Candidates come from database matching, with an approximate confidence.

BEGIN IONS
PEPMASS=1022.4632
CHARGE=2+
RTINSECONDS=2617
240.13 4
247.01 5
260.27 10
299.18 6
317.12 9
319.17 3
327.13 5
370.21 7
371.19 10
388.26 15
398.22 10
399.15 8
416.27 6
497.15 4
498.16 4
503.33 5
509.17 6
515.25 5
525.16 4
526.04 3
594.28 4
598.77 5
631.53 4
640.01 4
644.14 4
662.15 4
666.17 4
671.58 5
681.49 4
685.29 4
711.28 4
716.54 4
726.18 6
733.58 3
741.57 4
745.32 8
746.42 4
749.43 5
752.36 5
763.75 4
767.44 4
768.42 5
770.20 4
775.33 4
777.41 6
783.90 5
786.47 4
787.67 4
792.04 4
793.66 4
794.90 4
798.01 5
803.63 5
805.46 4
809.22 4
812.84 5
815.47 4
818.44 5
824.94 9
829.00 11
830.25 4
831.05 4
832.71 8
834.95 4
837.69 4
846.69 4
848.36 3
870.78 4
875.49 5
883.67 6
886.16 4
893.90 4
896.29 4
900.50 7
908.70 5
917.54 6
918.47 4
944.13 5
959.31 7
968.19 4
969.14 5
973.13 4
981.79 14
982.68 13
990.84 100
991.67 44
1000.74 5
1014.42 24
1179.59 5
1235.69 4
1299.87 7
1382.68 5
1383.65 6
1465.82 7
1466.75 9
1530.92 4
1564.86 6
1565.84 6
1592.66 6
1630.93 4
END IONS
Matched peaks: 1014.42 prec-NH3++, 388.26 y3, 371.19 y3-NH3, 398.22 b5-H2O, 260.27 y2, 317.12 b4, 745.32 y6, 370.21 y3-H2O, 299.18 b4-H2O, 416.27 b5, 503.33 y4, 515.25 b6, 1382.68 y10, 1179.59 y9-NH3, 746.42 y6 isotope, 896.29 y7, 631.53 y5, 497.15 b6-H2O, 848.36 b8
Putative peptide: ASGTVVM[+15.9949]WNWENQDQLK plus a sodium ion in place of a proton (+21.982 Da), site not determined (prob. 0.90)
Protein match: Extracellular solute-binding protein family 1 (Ccel_2112, B8I424) | Protein positions: 59-75

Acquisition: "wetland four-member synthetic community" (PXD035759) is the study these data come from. Sample details: organism: Ruminiclostridium cellulolyticum + Desulfovibrio vulgaris + Methanospirillum hungatei + Methanosaeta concilii; strain: H10 + Hildenborough + JF-1 + GP6; material: cells (quad-culture cell pellet); medium: modified VM medium with 10 g/L cellulose. Proteolysis: trypsin. These are HCD spectra acquired on LTQ Orbitrap Elite. Low-resolution MS/MS; allow 0.5 m/z on fragment masses.